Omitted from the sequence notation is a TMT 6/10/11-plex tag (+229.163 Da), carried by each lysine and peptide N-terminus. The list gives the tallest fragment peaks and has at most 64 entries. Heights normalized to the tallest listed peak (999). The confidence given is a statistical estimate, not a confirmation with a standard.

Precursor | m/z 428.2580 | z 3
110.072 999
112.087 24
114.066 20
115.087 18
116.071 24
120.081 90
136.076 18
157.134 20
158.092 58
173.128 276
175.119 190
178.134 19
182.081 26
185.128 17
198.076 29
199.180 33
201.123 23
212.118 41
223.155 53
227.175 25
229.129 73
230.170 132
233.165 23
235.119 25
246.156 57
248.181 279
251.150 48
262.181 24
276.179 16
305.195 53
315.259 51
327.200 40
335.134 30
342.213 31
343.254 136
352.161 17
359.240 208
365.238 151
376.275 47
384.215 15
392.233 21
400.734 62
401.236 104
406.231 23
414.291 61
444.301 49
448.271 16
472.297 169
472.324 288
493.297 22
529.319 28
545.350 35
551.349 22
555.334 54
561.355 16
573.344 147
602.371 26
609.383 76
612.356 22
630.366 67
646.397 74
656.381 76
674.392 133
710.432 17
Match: LETTHLLAR, probability 99%
PTMs: only the fixed ones
Formula: C54[13C]4H100N15[15N]O16
Error: -6.7 ppm
Cleavages seen: 8 of 8
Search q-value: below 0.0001
Observed mass: 1281.752 Da
Residues whose order the peaks leave open: none
What each peak is:
110.072 999 immonium H
112.087 24 immonium R-NH3
114.066 20 ?
115.087 18 ?
116.071 24 ?
120.081 90 ?
136.076 18 ?
157.134 20 internal LA-CO
158.092 58 y1-NH3
173.128 276 ?
175.119 190 y1
178.134 19 ?
182.081 26 ?
185.128 17 internal LA
198.076 29 ?
199.180 33 internal LL-CO
201.123 23 ?
212.118 41 ?
223.155 53 internal HL-CO
227.175 25 internal LL
229.129 73 y2-NH3
230.170 132 cleaved tag
233.165 23 ?
235.119 25 ?
246.156 57 y2
248.181 279 ?
251.150 48 internal HL
262.181 24 ?
276.179 16 ?
305.195 53 y5++
315.259 51 a1
327.200 40 ?
335.134 30 ?
342.213 31 y3-NH3
343.254 136 b1
352.161 17 ?
359.240 208 y3
365.238 151 ?
376.275 47 ?
384.215 15 ?
392.233 21 ?
400.734 62 ?
401.236 104 ?
406.231 23 b5++
414.291 61 ?
444.301 49 a2
448.271 16 ?
472.297 169 b2
472.324 288 y4
493.297 22 ?
529.319 28 ?
545.350 35 a3
551.349 22 ?
555.334 54 b3-H2O
561.355 16 ?
573.344 147 b3
602.371 26 ?
609.383 76 y5
612.356 22 ?
630.366 67 ?
646.397 74 a4
656.381 76 b4-H2O
674.392 133 b4
710.432 17 y6

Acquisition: The sample derives from Equus caballus. Sample conditions: strain: Warmblood; material: gluteus medius muscle; mixed groups: myofibrillar myopathy and control horses in one TMT10 set; extract: RIPA buffer protein extract, tryptic peptides. Digestion enzyme: trypsin. Acquisition instrument: Q Exactive HF.